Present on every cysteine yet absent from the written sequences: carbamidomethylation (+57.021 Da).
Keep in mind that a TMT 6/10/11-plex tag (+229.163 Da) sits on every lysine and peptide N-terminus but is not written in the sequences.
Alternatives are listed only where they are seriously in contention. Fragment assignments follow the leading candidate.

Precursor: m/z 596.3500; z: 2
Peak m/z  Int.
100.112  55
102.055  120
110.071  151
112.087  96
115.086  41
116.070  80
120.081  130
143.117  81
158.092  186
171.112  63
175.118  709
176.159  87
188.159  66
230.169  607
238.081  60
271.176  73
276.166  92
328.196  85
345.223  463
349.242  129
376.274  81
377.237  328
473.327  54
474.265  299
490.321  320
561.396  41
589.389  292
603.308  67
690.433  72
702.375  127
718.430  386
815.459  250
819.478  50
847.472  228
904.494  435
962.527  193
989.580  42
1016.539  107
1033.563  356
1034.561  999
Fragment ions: {"y1": 175.118, "y3": 345.223, "y4": 474.265, "y5": 603.308, "y6": 702.375, "y7": 815.459, "b1": 377.237, "b2": 490.321, "b3": 589.389, "b4": 718.430, "b5": 847.472, "b6": 904.494, "y1-NH3": 158.092, "y2-NH3": 271.176, "y3-NH3": 328.196, "a1": 349.242, "a3": 561.396, "a4": 690.433, "a5": 819.478, "int GI-CO": 143.117, "int GI": 171.112, "immonium E": 102.055, "immonium R-NH3": 112.087, "immonium F": 120.081, "whole tag": 230.169}
Suggested sequence: FLVEEGIR (0.99)
Modifications: only the fixed ones | Molecular formula: C52[13C]4H91N12[15N]O15 | Calculated mass: 1190.6862 Da | Mass error: -0.6 ppm | Share of listed intensity explained: 70% | From protein: Nuclear cap-binding protein subunit 1 (NEMVEDRAFT_v1g193215, A7ST09) | Residues: 313-320 | Measured neutral mass: 1190.685 Da | Order taken from the database: none

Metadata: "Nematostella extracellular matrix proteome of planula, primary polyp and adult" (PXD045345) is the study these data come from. This sample is of Nematostella vectensis origin. The digesting enzyme was trypsin. MS instrument: Q Exactive.